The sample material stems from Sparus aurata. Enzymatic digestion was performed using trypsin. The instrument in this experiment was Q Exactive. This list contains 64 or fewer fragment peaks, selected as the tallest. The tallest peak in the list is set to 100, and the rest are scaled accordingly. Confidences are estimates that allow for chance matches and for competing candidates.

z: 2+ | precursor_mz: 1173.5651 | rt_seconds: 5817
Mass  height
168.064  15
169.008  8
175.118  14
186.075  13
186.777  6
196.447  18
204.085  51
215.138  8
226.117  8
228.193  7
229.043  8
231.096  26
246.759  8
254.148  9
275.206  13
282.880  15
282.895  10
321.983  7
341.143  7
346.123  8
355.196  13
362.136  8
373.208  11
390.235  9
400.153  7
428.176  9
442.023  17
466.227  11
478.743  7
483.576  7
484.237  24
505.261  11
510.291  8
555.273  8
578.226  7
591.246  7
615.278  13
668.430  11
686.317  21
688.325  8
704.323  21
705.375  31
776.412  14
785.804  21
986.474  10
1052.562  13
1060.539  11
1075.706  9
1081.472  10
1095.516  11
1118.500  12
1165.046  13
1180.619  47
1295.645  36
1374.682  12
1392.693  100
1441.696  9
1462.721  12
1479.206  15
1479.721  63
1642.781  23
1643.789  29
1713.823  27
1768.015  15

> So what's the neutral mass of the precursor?
The m/z less the proton mass (1.00728), all multiplied by 2, is 2345.116 Da.

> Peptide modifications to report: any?
The answer is yes: deamidation on N11.

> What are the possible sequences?
GTITEMAYSPN[+0.9840]GAYLATVDDKK - 99%

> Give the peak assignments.
215.14  internal TI
231.10  internal TE
254.15  b3-H2O
275.21  y2
341.14  internal PN[+0.9840]GA
355.20  b4-H2O
362.14  internal TEM
373.21  b4
390.24  y3
484.24  b5-H2O
505.26  y4
615.28  b6-H2O
686.32  b7-H2O
704.32  b7
705.38  y6
776.41  y7
1052.56  y9
1165.05  precursor-NH3 2+
1180.62  y11
1295.65  y12
1374.68  y13-H2O
1392.69  y13
1479.72  y14
1642.78  y15
1643.79  y15 isotope
1713.82  y16

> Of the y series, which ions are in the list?
y2, y3, y4, y6, y7, y9, y11, y12, y13, y14, y15 and y16.